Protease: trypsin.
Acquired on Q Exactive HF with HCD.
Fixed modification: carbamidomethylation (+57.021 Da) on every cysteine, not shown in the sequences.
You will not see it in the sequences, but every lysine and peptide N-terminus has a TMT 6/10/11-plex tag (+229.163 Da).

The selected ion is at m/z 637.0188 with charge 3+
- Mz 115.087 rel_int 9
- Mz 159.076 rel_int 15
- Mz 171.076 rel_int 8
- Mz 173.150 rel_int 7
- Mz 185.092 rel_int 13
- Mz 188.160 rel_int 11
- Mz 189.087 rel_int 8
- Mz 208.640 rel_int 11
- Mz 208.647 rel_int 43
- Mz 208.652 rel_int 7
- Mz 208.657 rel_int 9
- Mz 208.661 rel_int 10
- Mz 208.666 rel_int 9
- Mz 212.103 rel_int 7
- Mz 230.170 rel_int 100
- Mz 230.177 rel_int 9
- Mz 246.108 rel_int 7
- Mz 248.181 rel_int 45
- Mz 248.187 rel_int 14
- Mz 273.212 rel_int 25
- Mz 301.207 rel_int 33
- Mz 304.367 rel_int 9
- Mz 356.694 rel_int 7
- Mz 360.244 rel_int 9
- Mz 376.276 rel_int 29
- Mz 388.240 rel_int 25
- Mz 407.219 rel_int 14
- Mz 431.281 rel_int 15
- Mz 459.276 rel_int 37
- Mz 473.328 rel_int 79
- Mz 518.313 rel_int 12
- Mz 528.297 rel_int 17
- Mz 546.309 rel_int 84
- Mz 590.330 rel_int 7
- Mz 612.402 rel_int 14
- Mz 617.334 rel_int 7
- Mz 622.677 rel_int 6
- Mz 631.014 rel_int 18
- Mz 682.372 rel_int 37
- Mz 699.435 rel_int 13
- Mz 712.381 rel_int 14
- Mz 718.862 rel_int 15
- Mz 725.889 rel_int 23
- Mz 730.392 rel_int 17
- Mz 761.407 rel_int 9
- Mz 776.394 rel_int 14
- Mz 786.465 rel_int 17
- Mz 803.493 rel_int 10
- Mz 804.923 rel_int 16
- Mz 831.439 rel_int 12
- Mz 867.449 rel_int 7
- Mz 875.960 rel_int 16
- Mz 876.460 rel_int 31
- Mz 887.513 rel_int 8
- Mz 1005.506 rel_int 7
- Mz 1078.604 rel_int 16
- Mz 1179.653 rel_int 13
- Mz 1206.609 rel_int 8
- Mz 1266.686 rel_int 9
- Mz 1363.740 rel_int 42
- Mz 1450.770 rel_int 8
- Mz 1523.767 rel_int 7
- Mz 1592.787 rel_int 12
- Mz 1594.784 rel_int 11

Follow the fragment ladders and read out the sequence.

The neutral mass of the precursor (m/z 637.0188, 3+) is 1908.035 Da.

With water plus a proton (19.018) as the starting point, the y ladder from the C-terminus reads:
y1 376.276: +357.258 = K(+229.16)
y2 473.328: +97.052 = P
y? 803.493: +330.165 = a gap, not read here
y? 1078.604: +275.111 = a gap that could be F + Q, or M(+15.99) + Q
y? 1179.653: +101.049 = T
y? 1266.686: +87.033 = S
y? 1363.740: +97.054 = P
y? 1450.770: +87.030 = S
Step from the final y ion to the whole peptide (MH+): 458.27 = a gap that could be Q + T, after taking off the terminal +229.16

From a start of one proton (1.007), the b ions read from the N-terminal end:
b1 301.207: +300.200 = A with the terminal +229.16
b2 388.240: +87.033 = S
b3 459.276: +71.036 = A
b4 546.309: +87.033 = S
b6 730.392: +184.083 = a gap that could be P + S
b7 831.439: +101.047 = T
b9 1005.506: +174.067 = maybe S + S

The complement of y 803.493 lies 101.05 from b 1005.506: T

These steps get as far as ASASPST<gap 174.067>T<gap 330.165>PK, leaving the gaps open.

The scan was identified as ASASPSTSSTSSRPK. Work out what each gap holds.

SS weighs 174.064, for the gap of 174.067.
SSR weighs 330.165, for the gap of 330.165.
The peptide's calculated mass is 1908.032 Da.

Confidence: very high, 99%
Fragment matches: 159.076 [int SA] | 171.076 [int ST-H2O] | 185.092 [int SP] | 189.087 [int ST] | 230.170 [whole tag] | 246.108 [int SAS] | 273.212 [a1] | 301.207 [b1] | 360.244 [a2] | 376.276 [y1] | 388.240 [b2] | 431.281 [a3] | 459.276 [b3] | 473.328 [y2] | 518.313 [a4] | 528.297 [b4-H2O] | 546.309 [b4] | 590.330 [y9++] | 612.402 [y3-NH3] | 631.014 [prec-H2O+++] | 682.372 [y11++] | 699.435 [y4-NH3] | 712.381 [b6-H2O] | 718.862 [b13++] | 725.889 [y12++] | 730.392 [b6] | 761.407 [y13++] | 786.465 [y5-NH3] | 803.493 [y5] | 804.923 [y14++] | 831.439 [b7] | 887.513 [y6-NH3] | 1005.506 [b9] | 1078.604 [y8] | 1179.653 [y9] | 1266.686 [y10] | 1363.740 [y11] | 1450.770 [y12]